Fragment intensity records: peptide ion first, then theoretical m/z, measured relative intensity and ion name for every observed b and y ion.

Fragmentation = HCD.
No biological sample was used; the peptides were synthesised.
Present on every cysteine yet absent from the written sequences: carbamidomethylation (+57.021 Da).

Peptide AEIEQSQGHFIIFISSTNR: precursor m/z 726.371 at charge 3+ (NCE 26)
175.119	3	y1
201.087	51	b2
289.162	1	y2
314.171	17	b3
390.210	5	y3
412.717	5	y7^2
443.214	8	b4
477.242	23	y4
490.725	1	b9^2
564.274	100	y5
571.272	6	b5
620.801	23	b11^2
658.304	3	b6
667.864	24	y11^2
677.358	65	y6
696.375	8	y12^2
750.878	14	b13^2
760.404	5	y13^2
803.920	32	y14^2
807.420	4	b14^2
824.426	68	y7
850.936	5	b15^2
867.950	29	y15^2
932.471	64	y16^2
937.510	37	y8
989.013	59	y17^2
1050.594	6	y9
1127.512	10	b10
1197.663	5	y10
1240.596	14	b11
1353.680	9	b12
1391.743	1	y12
1500.748	5	b13

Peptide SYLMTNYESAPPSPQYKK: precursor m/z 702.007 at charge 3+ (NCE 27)
147.113	1	y1
251.103	68	b2
364.187	32	b3
472.764	28	y8^2
616.320	1	y11^2
663.382	8	y5
697.851	5	y12^2
754.873	12	y13^2
805.396	51	y14^2
847.467	11	y7
870.917	64	y15^2
927.459	100	y16^2
944.520	54	y8
1015.557	5	y9
1102.589	8	y10
1231.632	5	y11

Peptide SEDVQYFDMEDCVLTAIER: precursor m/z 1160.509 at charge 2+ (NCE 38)
175.119	32	y1
217.082	30	b2
304.162	13	y2
332.109	100	b3
417.246	12	y3
431.177	21	b4
488.283	22	y4
589.330	27	y5
702.414	18	y6
801.483	11	y7
961.514	45	y8
1076.541	25	y9
1205.583	20	y10
1336.624	30	y11
1451.651	26	y12
1598.719	19	y13
1761.782	5	y14